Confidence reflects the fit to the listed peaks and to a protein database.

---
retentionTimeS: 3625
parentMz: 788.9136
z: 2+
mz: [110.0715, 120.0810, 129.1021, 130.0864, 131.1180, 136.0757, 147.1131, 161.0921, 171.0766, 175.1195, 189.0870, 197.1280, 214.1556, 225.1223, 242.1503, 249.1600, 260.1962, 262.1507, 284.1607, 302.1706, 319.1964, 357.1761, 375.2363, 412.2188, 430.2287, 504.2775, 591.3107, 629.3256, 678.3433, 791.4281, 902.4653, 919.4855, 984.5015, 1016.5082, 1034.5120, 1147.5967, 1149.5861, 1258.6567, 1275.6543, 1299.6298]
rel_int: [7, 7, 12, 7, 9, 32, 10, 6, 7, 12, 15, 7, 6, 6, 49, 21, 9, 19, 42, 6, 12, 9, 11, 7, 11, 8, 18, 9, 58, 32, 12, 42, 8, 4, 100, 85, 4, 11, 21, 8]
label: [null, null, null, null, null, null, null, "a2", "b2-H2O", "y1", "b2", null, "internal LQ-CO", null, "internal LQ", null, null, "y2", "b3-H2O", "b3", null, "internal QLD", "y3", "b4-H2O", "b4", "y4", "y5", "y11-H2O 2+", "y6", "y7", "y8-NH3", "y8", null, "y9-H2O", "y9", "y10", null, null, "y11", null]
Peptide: STLQLDQLSSEISR (confidence 99%)
Elemental formula: C65H113N19O26; Calculated monoisotopic mass: 1575.8104 Da; Error: +1.4 ppm; Explained intensity: 78%; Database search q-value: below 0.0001; From protein: Tiggrin (Tig, Q9VMD9); Residues: 93-106

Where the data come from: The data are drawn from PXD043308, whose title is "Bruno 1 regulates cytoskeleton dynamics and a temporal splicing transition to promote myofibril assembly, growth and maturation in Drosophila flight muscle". Organism: Drosophila melanogaster. Experimental condition: material: flight muscle. The protein sample was treated with trypsin for digestion. Fragmentation was carried out by HCD, with Q Exactive HF as the instrument.